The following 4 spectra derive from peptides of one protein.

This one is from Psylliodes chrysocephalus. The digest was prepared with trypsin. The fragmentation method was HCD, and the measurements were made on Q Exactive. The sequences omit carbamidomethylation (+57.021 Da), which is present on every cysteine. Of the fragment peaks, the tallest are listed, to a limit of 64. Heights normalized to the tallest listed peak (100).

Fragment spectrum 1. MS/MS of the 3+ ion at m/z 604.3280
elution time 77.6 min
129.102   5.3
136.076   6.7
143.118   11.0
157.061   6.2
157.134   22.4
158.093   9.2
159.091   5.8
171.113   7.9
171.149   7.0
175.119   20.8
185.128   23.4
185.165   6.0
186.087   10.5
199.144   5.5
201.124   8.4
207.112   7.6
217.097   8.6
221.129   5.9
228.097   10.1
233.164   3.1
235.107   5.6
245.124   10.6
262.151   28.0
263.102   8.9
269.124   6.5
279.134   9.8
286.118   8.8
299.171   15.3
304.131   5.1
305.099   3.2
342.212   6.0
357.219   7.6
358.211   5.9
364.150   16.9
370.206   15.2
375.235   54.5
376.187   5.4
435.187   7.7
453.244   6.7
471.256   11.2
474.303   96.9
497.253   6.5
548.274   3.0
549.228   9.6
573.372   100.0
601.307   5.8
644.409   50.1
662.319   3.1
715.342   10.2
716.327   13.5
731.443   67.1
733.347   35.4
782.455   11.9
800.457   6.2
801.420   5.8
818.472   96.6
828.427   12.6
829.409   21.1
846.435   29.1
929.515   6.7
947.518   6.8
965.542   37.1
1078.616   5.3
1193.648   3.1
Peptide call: LANATFDIFSSAVVLSR (99%)
Peak labels: int. AV-CO 143.118; a2 157.134; y1-NH3 158.093; int. AV 171.113; int. VV-CO 171.149; y1 175.119; b2 185.128; int. AN 186.087; int. VV 199.144; int. LS 201.124; int. FS-CO 207.112; int. FS-H2O 217.097; int. FS 235.107; y2-NH3 245.124; y2 262.151; int. FD 263.102; b3 299.171; a4 342.212; y3-NH3 358.211; int. TFD 364.150; b4 370.206; y3 375.235; int. FDI 376.187; int. ATFD 435.187; b5-H2O 453.244; b5 471.256; y4 474.303; y5 573.372; y6 644.409; b7-H2O 715.342; b7-NH3 716.327; y7 731.443; b7 733.347; y8-H2O 800.457; y8 818.472; b8-H2O 828.427; b8-NH3 829.409; b8 846.435; y9 965.542; y10 1078.616; y11 1193.648

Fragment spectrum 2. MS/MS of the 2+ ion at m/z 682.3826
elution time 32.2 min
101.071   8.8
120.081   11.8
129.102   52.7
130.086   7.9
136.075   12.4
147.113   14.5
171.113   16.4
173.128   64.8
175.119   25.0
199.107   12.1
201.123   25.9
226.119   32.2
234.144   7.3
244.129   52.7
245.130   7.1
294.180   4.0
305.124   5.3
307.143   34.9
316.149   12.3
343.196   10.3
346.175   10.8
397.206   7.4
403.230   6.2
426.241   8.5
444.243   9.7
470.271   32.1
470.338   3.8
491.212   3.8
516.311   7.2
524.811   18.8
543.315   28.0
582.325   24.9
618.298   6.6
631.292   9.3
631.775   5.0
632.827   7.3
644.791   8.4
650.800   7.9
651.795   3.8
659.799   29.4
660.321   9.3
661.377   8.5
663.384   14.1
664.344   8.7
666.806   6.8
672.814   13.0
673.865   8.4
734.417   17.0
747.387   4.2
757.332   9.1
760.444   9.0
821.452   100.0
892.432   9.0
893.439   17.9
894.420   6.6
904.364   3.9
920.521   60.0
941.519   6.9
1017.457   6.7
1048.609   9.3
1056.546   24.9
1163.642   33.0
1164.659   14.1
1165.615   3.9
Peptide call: TVDKVSAFIVER (99%)
Peak labels: Imm-F 120.081; a2 173.128; y1 175.119; b2 201.123; int. DK 244.129; b3 316.149; int. VDK 343.196; y3 403.230; b4 444.243; y4 516.311; y9++ 524.811; b5 543.315; y10++ 582.325; y5 663.384; p-NH3++ 673.865; y6 734.417; y7 821.452; y8 920.521; y9 1048.609; y10 1163.642

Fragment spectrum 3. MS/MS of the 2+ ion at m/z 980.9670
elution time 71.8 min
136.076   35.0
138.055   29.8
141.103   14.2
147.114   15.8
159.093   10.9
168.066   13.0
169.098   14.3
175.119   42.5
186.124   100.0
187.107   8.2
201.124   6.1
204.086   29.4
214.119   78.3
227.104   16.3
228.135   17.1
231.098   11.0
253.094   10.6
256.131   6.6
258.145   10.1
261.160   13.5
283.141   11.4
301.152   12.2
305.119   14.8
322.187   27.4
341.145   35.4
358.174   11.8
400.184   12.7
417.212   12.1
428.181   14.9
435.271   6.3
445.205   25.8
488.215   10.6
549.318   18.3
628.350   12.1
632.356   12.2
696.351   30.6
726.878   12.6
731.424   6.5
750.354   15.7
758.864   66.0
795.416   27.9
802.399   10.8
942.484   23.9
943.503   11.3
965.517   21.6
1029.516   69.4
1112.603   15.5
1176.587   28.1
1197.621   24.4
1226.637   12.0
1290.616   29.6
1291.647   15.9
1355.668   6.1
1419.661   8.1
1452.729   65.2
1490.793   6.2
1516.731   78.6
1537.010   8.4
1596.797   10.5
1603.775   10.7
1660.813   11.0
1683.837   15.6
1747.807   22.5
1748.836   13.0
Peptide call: NVSGSPENFSFVM(+15.99)NIFR (99%)
Peak labels: int. VS-H2O 169.098; y1 175.119; a2 186.124; int. VS 187.107; b2 214.119; int. PE 227.104; int. NI 228.135; int. IF 261.160; b3-H2O 283.141; b3 301.152; y2 322.187; b4-NH3 341.145; b4 358.174; a5 417.212; b5-NH3 428.181; y3 435.271; b5 445.205; int. PENF 488.215; y4 549.318; y5 696.351; y6-CH4SO 731.424; y12-NH3++ 750.354; y12++ 758.864; y6 795.416; y7 942.484; y8-CH4SO 965.517; y8 1029.516; y9 1176.587; y10-CH4SO 1226.637; y10 1290.616; y11-CH4SO 1355.668; y11 1419.661; y12-CH4SO 1452.729; y12 1516.731; y13 1603.775; y15 1747.807

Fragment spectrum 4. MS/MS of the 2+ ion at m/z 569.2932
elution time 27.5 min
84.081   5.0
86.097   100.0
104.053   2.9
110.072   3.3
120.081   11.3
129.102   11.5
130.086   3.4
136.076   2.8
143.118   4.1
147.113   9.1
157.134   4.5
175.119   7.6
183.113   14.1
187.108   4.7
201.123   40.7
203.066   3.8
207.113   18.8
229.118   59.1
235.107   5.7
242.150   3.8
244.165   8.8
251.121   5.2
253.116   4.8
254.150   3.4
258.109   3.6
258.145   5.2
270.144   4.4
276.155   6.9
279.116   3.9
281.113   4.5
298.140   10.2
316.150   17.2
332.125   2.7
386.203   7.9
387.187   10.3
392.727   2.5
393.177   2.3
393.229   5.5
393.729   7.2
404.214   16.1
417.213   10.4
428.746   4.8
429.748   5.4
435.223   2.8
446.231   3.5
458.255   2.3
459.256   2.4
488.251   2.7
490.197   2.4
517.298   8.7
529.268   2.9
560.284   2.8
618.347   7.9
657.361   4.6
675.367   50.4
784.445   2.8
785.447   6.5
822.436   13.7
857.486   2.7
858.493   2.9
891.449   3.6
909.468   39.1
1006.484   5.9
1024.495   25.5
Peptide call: IDSFGTIQEK (99%)
Peak labels: Imm-K-NH3 84.081; Imm-L/I 86.097; Imm-F 120.081; y1-H2O 129.102; y1-NH3 130.086; y1 147.113; a2 201.123; int. DS 203.066; int. SF-CO 207.113; b2 229.118; int. SF 235.107; int. IQ 242.150; int. QE 258.109; y2-H2O 258.145; y2 276.155; b3-H2O 298.140; b3 316.150; y3-H2O 386.203; y3-NH3 387.187; int. SFGT 393.177; y3 404.214; y8-H2O++ 446.231; y4 517.298; p-H2O++ 560.284; y5 618.347; y6-H2O 657.361; y6 675.367; y7 822.436; y8-H2O 891.449; y8 909.468; y9-H2O 1006.484; y9 1024.495

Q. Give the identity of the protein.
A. Very long-chain specific acyl-CoA dehydrogenase, mitochondrial (PSYICH_LOCUS4411, A0A9P0CMP5).

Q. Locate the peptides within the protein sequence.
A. NVSGSPENFSFVMNIFR (40-56), TVDKVSAFIVER (251-262), IDSFGTIQEK (349-358), LANATFDIFSSAVVLSR (544-560).

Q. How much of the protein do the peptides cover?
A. 56 of 630 residues, which is 9%.